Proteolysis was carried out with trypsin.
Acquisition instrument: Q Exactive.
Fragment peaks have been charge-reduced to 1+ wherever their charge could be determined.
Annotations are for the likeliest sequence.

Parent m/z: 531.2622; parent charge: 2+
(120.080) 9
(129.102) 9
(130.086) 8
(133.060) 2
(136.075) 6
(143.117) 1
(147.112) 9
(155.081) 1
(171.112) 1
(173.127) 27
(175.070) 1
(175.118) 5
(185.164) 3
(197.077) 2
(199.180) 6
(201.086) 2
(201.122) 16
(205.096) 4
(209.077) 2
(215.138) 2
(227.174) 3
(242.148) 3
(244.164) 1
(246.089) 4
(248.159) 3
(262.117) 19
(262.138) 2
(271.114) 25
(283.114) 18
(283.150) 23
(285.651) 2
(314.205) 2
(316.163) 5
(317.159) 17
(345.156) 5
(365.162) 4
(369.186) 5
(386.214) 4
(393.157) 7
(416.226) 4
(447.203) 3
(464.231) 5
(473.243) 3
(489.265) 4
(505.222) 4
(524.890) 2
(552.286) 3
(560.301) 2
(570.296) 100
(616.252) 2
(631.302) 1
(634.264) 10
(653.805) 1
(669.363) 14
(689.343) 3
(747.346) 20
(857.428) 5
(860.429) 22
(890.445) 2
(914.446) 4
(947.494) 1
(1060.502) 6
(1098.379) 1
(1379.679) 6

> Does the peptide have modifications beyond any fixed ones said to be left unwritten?
None to report.

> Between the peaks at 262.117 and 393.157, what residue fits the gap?
The interval measures 131.040 and matches methionine (M), residue mass 131.040.

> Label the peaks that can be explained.
175.118: y1+ +R
386.214: y4+ +PGG
473.243: y5+ +S
570.296: y6+ +P
285.651: y6++
669.363: y7+ +V
857.428: y9+ +GM
914.446: y10+ +G
205.096: b2+ +FG
262.117: b3+ +G
393.157: b4+ +M
369.186: y4-NH3+
552.286: y6-H2O+
365.162: a4+
246.089: int. GGM
345.156: int. GGMV
120.080: imm(F)

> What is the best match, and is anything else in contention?
FGGMVPSPGGR
Estimated confidence: very strong

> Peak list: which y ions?
y1, y4, y5, y6, y7, y9 and y10.

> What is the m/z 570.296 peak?
The signal at m/z 570.296 corresponds to y6+, namely the last 6 residues (PSPGGR), charge 1+.

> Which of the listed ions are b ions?
b2, b3 and b4.